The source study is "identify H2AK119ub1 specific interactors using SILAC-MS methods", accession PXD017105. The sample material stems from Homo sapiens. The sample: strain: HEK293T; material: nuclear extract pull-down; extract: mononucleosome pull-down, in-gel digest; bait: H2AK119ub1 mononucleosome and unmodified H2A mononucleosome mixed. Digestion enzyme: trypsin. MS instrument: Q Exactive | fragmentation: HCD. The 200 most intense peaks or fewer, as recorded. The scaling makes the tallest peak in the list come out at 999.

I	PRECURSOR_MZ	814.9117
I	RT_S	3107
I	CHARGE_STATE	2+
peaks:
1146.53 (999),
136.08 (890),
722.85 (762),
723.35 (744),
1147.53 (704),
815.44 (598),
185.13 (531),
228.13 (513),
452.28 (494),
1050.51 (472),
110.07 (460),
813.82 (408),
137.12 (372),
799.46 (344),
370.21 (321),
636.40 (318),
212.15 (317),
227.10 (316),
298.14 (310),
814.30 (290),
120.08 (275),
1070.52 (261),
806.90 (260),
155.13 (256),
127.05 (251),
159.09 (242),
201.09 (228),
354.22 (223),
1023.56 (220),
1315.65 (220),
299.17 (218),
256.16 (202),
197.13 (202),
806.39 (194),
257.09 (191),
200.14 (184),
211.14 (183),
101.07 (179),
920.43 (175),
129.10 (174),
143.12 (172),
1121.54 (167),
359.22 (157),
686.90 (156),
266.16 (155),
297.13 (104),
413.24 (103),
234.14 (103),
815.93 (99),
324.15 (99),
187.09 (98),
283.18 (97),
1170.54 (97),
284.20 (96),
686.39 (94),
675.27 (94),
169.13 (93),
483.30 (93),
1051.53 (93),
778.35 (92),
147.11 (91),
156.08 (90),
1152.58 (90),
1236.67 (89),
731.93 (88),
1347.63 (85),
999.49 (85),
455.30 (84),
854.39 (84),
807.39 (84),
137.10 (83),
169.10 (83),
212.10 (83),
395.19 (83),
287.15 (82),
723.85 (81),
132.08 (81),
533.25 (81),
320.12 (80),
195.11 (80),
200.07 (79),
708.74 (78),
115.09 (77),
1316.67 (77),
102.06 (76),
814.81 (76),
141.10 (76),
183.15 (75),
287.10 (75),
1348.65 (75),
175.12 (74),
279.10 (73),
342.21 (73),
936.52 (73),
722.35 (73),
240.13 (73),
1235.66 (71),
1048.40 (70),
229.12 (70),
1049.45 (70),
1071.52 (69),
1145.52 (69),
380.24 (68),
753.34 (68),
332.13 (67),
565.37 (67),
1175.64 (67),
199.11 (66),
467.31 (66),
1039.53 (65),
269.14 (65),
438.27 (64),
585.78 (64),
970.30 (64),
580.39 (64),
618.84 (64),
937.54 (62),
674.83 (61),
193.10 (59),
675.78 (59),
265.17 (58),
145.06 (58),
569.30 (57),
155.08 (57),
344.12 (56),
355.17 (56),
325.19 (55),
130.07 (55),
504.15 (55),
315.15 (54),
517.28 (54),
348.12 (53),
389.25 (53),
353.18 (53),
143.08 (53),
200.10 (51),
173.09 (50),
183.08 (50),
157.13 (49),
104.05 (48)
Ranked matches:
1) AALNLPEAASYDEVR[+10.0083] [very high]
Mods: a heavy SILAC label on R15; Mass error: +0.4 ppm; Matched intensity: 26%; Bond coverage: 9 of 14; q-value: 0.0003; Neutral mass: 1627.809 Da
Labelled peaks: 102.06 imm E, 115.09 a2, 136.08 imm Y, 143.08 b2, 185.13 y1, 256.16 b3, 284.20 y2, 298.14 PEA internal, 299.17 ALN internal, 325.19 NLP internal, 342.21 a4, 353.18 b4-17, 370.21 b4, 413.24 y3, 438.27 LNLP internal, 455.30 a5, 483.30 b5, 778.35 y6, 806.39 precursor-17^2, 806.90 precursor-17^2+i, 920.43 y8, 1146.53 y10, 1147.53 y10+i